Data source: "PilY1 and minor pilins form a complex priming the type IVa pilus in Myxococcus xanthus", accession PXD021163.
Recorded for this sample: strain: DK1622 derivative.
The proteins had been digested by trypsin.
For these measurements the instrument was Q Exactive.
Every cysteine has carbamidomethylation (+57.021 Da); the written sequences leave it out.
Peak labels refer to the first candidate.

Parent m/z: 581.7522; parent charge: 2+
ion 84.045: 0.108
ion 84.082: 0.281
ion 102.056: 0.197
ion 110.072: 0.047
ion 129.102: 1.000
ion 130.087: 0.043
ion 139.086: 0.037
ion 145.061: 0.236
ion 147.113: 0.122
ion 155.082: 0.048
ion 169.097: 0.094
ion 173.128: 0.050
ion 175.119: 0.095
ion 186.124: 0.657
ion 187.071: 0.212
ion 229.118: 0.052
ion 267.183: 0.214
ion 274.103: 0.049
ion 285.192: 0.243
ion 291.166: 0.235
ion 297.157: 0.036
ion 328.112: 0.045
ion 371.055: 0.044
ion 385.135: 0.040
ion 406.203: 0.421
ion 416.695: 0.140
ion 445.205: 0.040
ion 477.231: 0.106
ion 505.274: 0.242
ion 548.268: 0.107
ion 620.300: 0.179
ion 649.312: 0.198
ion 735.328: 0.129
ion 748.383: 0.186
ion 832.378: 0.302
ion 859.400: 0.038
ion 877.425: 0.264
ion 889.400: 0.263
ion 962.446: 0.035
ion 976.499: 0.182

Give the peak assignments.
ion	m/z
Imm-E-H2O	84.05
Imm-E	102.06
b2	145.06
y1	175.12
b3	274.10
int(PN(+0.98)D)	328.11
int(GPN(+0.98)D)	385.14
y4	406.20
y8²⁺	416.70
y9²⁺	445.21
y5	505.27
y6	620.30
y7	735.33
y8	832.38
y9	889.40

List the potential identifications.
#1 SGEGPN(+0.98)DVGSSR (confidence 99%)

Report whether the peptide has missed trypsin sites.
None were missed.

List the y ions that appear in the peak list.
y1, y4, y5, y6, y7, y8 and y9.